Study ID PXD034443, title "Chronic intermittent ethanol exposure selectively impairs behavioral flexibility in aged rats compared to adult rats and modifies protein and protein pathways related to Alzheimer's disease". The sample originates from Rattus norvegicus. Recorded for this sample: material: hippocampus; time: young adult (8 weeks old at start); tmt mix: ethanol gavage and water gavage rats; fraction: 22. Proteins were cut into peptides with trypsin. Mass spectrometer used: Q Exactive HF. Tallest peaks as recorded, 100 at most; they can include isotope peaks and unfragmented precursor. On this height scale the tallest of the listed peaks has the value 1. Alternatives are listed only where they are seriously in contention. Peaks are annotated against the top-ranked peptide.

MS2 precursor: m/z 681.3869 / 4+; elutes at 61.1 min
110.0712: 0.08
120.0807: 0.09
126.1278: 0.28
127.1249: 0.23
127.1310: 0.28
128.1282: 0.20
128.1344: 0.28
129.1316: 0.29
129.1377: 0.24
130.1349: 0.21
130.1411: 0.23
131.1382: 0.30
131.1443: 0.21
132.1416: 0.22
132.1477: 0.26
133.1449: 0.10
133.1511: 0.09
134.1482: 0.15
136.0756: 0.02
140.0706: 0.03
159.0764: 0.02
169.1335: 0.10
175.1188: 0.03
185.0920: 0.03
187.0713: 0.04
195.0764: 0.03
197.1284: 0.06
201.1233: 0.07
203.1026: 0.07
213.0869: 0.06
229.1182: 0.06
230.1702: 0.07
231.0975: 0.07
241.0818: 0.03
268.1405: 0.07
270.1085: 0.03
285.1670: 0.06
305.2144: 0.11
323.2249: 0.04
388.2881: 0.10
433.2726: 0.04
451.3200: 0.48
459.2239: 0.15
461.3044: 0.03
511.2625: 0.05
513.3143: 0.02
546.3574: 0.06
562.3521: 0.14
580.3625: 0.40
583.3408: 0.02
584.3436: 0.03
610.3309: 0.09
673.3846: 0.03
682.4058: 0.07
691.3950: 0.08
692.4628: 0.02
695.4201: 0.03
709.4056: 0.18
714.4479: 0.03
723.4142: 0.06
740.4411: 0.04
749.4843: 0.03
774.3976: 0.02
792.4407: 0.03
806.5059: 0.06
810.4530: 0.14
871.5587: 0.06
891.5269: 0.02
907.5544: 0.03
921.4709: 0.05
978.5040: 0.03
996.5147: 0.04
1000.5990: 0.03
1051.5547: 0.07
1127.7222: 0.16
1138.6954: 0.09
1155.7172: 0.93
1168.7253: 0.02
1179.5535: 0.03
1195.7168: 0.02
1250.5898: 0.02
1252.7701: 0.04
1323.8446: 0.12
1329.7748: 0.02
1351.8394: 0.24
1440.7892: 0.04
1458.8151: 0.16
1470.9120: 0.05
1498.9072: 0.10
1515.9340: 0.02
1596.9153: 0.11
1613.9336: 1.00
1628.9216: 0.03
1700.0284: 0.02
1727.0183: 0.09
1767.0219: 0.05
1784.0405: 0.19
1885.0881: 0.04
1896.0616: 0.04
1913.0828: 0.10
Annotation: y(1) = 451.3200, y(2) = 580.3625, y(3) = 709.4056, y(4) = 810.4530, y(6) = 996.5147, b(2) = 285.1670, b(4) = 511.2625, b(5) = 610.3309, b(6) = 723.4142, b(7) = 1155.7172, b(8) = 1252.7701, b(9) = 1351.8394, b(10) = 1498.9072, b(11) = 1613.9336, b(12) = 1727.0183, b(13) = 1784.0405, b(14) = 1913.0828, y(2)-H2O = 562.3521, y(3)-H2O = 691.3950, y(4)-H2O = 792.4407, y(6)-H2O = 978.5040, b(2)-NH3 = 268.1405, b(7)-NH3 = 1138.6954, b(11)-NH3 = 1596.9153, b(13)-NH3 = 1767.0219, b(14)-NH3 = 1896.0616, a(6) = 695.4201, a(7) = 1127.7222, a(9) = 1323.8446, a(10) = 1470.9120, a(14) = 1885.0881, int(GE-CO) = 159.0764, int(PV-CO) = 169.1335, int(GE) = 187.0713, int(PV) = 197.1284, int(EV-CO) = 201.1233, int(ET-CO) = 203.1026, int(ET-H2O) = 213.0869, int(EV) = 229.1182, int(ET) = 231.0975, int(PVFD) = 459.2239, int(PEVIK[+304.2071]) = 871.5587, imm(F) = 120.0807, whole tag = 305.2144, reporter ion = 126.1278, reporter ion = 127.1249, reporter ion = 127.1310, reporter ion = 128.1282, reporter ion = 128.1344, reporter ion = 129.1316, reporter ion = 129.1377, reporter ion = 130.1349, reporter ion = 130.1411, reporter ion = 131.1382, reporter ion = 131.1443, reporter ion = 132.1416, reporter ion = 132.1477, reporter ion = 133.1449, reporter ion = 133.1511, reporter ion = 134.1482
Suggested sequence: QRPEVIK[+304.2071]PVFDLGETEEK[+304.2071]
Probability correct: 99%
Other candidates: n/a
Modifications: a TMTpro tag on K7 and a TMTpro tag on K18; Error: -0.5 ppm; Intensity explained: 86%; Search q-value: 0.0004; Protein: MAP kinase-activating death domain protein (Madd, A0A0G2KA27); Protein positions: 1137-1154; Measured neutral mass: 2721.518 Da